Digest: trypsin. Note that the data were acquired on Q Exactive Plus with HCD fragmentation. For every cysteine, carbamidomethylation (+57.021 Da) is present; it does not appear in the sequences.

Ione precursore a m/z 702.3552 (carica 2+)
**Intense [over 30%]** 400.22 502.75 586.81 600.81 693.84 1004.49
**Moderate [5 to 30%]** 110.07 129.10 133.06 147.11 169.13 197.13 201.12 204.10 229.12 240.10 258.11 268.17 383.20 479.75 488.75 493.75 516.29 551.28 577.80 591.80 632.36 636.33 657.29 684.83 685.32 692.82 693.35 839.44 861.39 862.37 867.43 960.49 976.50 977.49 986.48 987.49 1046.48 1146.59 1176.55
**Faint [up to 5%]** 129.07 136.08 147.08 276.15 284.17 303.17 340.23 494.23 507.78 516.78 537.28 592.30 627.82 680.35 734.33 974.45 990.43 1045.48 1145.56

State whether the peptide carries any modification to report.
No modification to report.

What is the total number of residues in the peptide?
Its length is 12 residues.

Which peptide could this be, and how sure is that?
EQDQRPLHPVAN [0.99]

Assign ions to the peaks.
mz,ion
1004.49,b8
400.22,y4
502.75,b8^2
693.84,prec-NH3^2
600.81,b10^2
636.33,b11^2
169.13,int. PV-CO
197.13,int. PV
867.43,b7
693.35,prec-H2O^2
551.28,b9^2
110.07,imm H
268.17,int. PVA
976.50,a8
657.29,b5
383.20,y4-NH3
204.10,y2
516.29,y9^2
240.10,b2-H2O
987.49,b8-H2O isotope
986.48,b8-H2O
493.75,b8-H2O^2
258.11,b2
591.80,b10-H2O^2
839.44,a7
1146.59,y10
133.06,y1
537.28,y5
507.78,y9-NH3^2
627.82,b11-NH3^2
592.30,b10-NH3^2
494.23,b8-NH3^2
303.17,y3